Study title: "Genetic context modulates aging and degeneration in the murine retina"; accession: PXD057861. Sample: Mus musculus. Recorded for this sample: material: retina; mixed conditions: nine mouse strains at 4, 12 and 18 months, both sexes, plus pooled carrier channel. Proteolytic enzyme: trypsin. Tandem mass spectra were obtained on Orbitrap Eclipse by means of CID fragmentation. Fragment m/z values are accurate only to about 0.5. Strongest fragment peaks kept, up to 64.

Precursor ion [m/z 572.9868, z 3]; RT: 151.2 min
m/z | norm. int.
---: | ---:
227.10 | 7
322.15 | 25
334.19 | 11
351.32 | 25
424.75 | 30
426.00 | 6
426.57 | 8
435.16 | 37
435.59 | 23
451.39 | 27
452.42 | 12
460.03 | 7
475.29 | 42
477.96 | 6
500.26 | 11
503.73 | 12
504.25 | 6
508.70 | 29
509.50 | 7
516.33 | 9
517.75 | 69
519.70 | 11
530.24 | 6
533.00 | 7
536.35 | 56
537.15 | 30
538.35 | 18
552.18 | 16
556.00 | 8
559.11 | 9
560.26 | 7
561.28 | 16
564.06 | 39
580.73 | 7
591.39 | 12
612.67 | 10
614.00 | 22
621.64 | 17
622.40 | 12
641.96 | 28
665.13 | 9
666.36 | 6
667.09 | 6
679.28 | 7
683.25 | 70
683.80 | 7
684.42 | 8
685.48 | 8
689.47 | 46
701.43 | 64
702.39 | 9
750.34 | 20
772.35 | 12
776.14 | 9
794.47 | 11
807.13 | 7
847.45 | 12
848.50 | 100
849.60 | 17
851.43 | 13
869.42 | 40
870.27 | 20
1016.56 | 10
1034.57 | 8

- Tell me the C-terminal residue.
  R, arginine.

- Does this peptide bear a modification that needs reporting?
  Yes, the peptide bears a TMTpro tag on the N-terminus.

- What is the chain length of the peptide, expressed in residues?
  Peptide length = 11 residues.

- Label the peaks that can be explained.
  {"y2": 322.15, "y4": 536.35, "y5": 683.25, "y6": 869.42, "y6(2+)": 435.59, "y7": 1016.56, "y7(2+)": 508.70, "b2": 475.29, "b4": 701.43, "b4(2+)": 351.32, "b5": 848.50, "b5(2+)": 424.75, "b6": 1034.57, "b6(2+)": 517.75, "b7(2+)": 591.39, "b8(2+)": 641.96, "b10(2+)": 772.35, "y6-H2O": 851.43, "b9-H2O(2+)": 689.47, "a1": 334.19, "b4+i": 702.39, "b5+i": 849.60, "y6+i": 870.27}

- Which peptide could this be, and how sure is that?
  [TMTpro]-GIPEFWFTIFR
Probability correct: 99%

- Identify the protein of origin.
  Nucleosome assembly protein 1-like 4 (Nap1l4, Q78ZA7), residues 158 to 168.

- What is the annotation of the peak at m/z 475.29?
  That peak, m/z 475.29, is b2: the first 2 residues (GI), charge 1+.

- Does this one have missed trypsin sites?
  It has none.

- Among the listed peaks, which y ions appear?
  y2, y4, y5, y6 and y7.